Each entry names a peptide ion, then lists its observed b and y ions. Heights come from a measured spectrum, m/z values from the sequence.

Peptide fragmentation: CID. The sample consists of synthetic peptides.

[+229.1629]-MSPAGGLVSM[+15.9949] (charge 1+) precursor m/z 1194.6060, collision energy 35
361.2107 2 b1
448.2427 10 b2
465.2378 2 y4
616.3326 12 b4
673.3541 8 b5
730.3755 15 b6
747.3705 14 y8
834.4026 14 y9
843.4596 54 b7
942.5280 100 b8
1029.5601 62 b9

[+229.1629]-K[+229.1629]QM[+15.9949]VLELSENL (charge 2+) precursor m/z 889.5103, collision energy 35
537.8409 6 b5++
587.4281 6 b1
602.3622 33 b6++
658.9042 30 b7++
702.4203 15 b8++
715.4867 3 b2
766.9415 33 b9++
823.9630 100 b10++
961.5905 3 b4
1074.6746 6 b5
1203.7172 6 b6
1316.8013 6 b7

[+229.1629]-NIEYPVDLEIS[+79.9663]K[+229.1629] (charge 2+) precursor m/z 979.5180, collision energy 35
344.2131 17 b1
376.2757 83 y1
457.2972 23 b2
507.2595 3 y6++
543.2741 10 y2
556.7937 13 y7++
586.3398 53 b3
605.3201 3 y8++
656.3582 10 y3
686.8517 23 y9++
749.4031 53 b4
751.3730 23 y10++
785.4008 10 y4
807.9151 37 y11++
846.4559 47 b5
898.4848 100 y5
945.5243 40 b6
1013.5118 10 y6
1060.5513 57 b7
1112.5802 23 y7
1173.6353 10 b8
1209.6329 17 y8
1302.6779 17 b9
1372.6963 13 y9
1415.7620 10 b10
1501.7389 7 y10
1582.7604 7 b11
1614.8229 10 y11

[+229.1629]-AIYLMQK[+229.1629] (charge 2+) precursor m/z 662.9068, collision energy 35
301.2073 14 b1
376.2757 13 y1
414.2914 14 b2
504.3343 8 y2
577.3547 19 b3
635.3748 100 y3
690.4388 13 b4
748.4589 13 y4
821.4792 8 b5
911.5222 24 y5
949.5378 8 b6
1024.6062 11 y6

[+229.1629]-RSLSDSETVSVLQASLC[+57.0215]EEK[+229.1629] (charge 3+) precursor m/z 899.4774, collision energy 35
376.2757 30 y1
386.2713 3 b1
394.7268 16 b5++
397.6994 4 y4++
473.3033 8 b2
497.7575 4 y6++
502.7641 5 b7++
505.3183 17 y2
533.2760 4 y7++
553.2880 5 b8++
586.3874 4 b3
597.3053 7 y8++
602.8222 25 b9++
634.3609 20 y3
646.3382 28 b10++
653.8474 3 y9++
673.4194 8 b4
695.8724 25 b11++
703.3815 4 y10++
752.4144 43 b12++
788.4464 14 b5
794.3916 57 y4
796.4318 9 y12++
816.4437 100 b13++
846.9556 14 y13++
851.9623 74 b14++
875.4784 14 b6
907.4756 17 y5
911.4769 3 y14++
952.0203 24 b16++
954.9929 3 y15++
994.5077 54 y6
1004.5210 8 b7
1012.5064 3 y16++
1032.0356 13 b17++
1056.0225 3 y17++
1065.5448 43 y7
1096.5570 21 b18++
1105.5687 7 b8
1112.5645 9 y18++
1161.0782 17 b19++
1193.6034 24 y8
1204.6371 12 b9
1291.6691 4 b10
1306.6874 13 y9
1390.7375 9 b11
1405.7559 4 y10
1492.7878 3 y11
1503.8217 4 b12
1631.8801 3 b13
1702.9172 3 b14
1908.9785 3 y15

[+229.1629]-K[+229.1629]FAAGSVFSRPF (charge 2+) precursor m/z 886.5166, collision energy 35
263.1390 3 y2
419.2401 1 y3
506.2722 2 y4
510.8158 19 b6++
560.3500 20 b7++
587.4281 23 b1
633.8842 23 b8++
653.3406 5 y5
677.4002 13 b9++
734.4965 39 b2
752.4090 4 y6
755.4507 100 b10++
803.9771 8 b11++
805.5336 15 b3
839.4410 4 y7
876.5707 5 b4
896.4625 7 y8
933.5922 5 b5
967.4996 12 y9
1020.6243 11 b6
1038.5367 15 y10
1119.6926 11 b7
1185.6051 33 y11
1266.7611 10 b8
1353.7931 6 b9

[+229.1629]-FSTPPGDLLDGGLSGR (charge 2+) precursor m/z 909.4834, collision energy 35
377.2386 11 b1
464.2707 16 b2
489.2780 2 y5
530.2751 1 y11++
546.2994 100 y6
565.3184 39 b3
627.3279 5 y13++
661.3264 11 y7
662.3711 4 b4
774.4105 3 y8
816.4453 3 b6
887.4945 63 y9
931.4723 40 b7
1002.5214 3 y10
1044.5563 7 b8
1059.5430 9 y11
1156.5957 8 y12
1157.6404 12 b9
1253.6484 52 y13
1272.6674 58 b10
1329.6888 2 b11
1354.6962 6 y14
1386.7102 1 b12
1441.7281 8 y15
1499.7943 2 b13
1643.8478 2 b15

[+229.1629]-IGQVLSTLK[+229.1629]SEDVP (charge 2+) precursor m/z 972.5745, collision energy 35
528.3343 3 b3
627.4027 3 b4
699.9579 5 b9++
740.4868 3 b5
743.4739 2 b10++
807.9952 4 b11++
827.5188 1 b6
865.5087 100 b12++
903.4985 1 y6
915.0428 47 b13++
1204.6622 2 y9
1317.7463 2 y10
1601.8948 1 y13

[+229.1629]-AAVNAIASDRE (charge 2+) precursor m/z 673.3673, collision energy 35
301.2073 23 b1
304.1616 57 y2
345.6745 4 y6++
372.2444 36 b2
419.1885 2 y3
438.2145 2 y8++
471.3128 43 b3
487.7487 6 y9++
506.2205 11 y4
523.2673 9 y10++
577.2576 34 y5
585.3558 60 b4
599.8407 100 b10++
656.3929 94 b5
690.3417 15 y6
761.3788 19 y7
769.4769 62 b6
840.5141 40 b7
875.4218 43 y8
927.5461 11 b8
974.4902 26 y9
1042.5730 70 b9
1045.5272 43 y10

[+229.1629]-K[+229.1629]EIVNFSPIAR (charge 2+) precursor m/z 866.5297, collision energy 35
359.2401 19 y3
452.2560 3 y8++
456.2929 36 y4
521.8367 49 b5++
543.3250 19 y5
573.3193 7 y10++
587.4281 72 b1
595.3709 44 b6++
638.8869 53 b7++
687.4133 27 b8++
690.3933 31 y6
716.4707 83 b2
743.9553 100 b9++
779.4739 48 b10++
804.4363 77 y7
829.5547 60 b3
903.5047 37 y8
928.6232 52 b4
1016.5887 81 y9
1042.6661 61 b5
1145.6313 89 y10
1189.7345 41 b6
1276.7666 56 b7
1373.8193 1 b8
1486.9033 13 b9
1557.9404 65 b10

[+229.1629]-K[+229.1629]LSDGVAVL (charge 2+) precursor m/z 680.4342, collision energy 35
451.7892 44 b4++
480.2999 6 b5++
529.8342 19 b6++
565.3527 100 b7++
587.4281 2 b1
614.8869 90 b8++
902.5712 2 b4
1058.6610 2 b6
1129.6981 3 b7

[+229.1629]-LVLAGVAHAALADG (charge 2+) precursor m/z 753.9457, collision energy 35
343.2543 2 b1
442.3227 3 b2
495.8185 21 b8++
517.2617 4 y6
531.3371 54 b9++
555.4067 3 b3
566.8557 100 b10++
623.3976 49 b11++
626.4438 4 b4
654.3206 4 y7
658.9162 46 b12++
683.4653 5 b5
716.4297 65 b13++
725.3577 3 y8
782.5338 11 b6
853.5709 25 b7
881.4476 1 y10
952.4847 1 y11
990.6298 6 b8
1061.6669 3 b9
1065.5687 2 y12
1132.7040 1 b10
1164.6372 1 y13

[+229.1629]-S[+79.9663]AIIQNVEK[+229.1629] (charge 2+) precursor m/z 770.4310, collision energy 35
359.7185 2 y4++
376.2757 48 y1
397.1686 23 b1
468.2057 6 b2
505.3183 40 y2
581.2897 51 b3
604.3867 23 y3
694.3738 55 b4
718.4297 55 y4
822.4324 23 b5
846.4882 68 y5
936.4753 13 b6
959.5723 100 y6
1035.5437 18 b7
1072.6564 32 y7
1143.6935 61 y8
1164.5863 31 b8